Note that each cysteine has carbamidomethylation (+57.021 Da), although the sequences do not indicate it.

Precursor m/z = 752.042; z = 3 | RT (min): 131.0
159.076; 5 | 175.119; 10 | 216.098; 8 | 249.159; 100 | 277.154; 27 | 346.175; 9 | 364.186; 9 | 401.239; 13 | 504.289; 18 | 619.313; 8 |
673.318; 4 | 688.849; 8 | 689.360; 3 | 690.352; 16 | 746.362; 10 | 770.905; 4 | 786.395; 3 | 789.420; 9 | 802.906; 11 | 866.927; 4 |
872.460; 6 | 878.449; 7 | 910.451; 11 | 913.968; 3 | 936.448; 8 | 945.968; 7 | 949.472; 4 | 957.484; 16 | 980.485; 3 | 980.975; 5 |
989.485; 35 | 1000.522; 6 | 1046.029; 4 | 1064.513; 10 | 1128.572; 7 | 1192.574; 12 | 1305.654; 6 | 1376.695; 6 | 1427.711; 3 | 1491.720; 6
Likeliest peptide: YLSASQLDALQQM(+15.99)VADSNKR (confident, 99%)
Modifications: oxidation on M13 | Chemical formula: C94H156N28O34S | Calculated mass: 2253.1059 Da | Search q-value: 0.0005 | Order not fixed by the main ion series: S17-K19
Peak labels: internal SA (159.08), y1 (175.12), internal SQ (216.10), a2 (249.16), b2 (277.15), b3-H2O (346.18), b3 (364.19), y4 (504.29), y5 (619.31), y6-NH3 (673.32), y12(2+) (688.85), y6 (690.35), y13(2+) (746.36), y14-CH4SO(2+) (770.91), y7 (789.42), y14(2+) (802.91), y15(2+) (866.93), y8-CH4SO (872.46), y16-CH4SO(2+) (878.45), y16(2+) (910.45), y17-CH4SO(2+) (913.97), y8 (936.45), y17(2+) (945.97), y18-CH4SO(2+) (957.48), y18-H2O(2+) (980.49), y18-NH3(2+) (980.98), y18(2+) (989.49), y9-CH4SO (1000.52), y19(2+) (1046.03), y9 (1064.51), y10-CH4SO (1128.57), y10 (1192.57), y11 (1305.65), y12 (1376.70), y13 (1491.72)

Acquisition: The material is from Phormidium sp. OSCR. Enzymatic digestion was performed using trypsin. Precursors were fragmented using HCD; instrument: Q Exactive.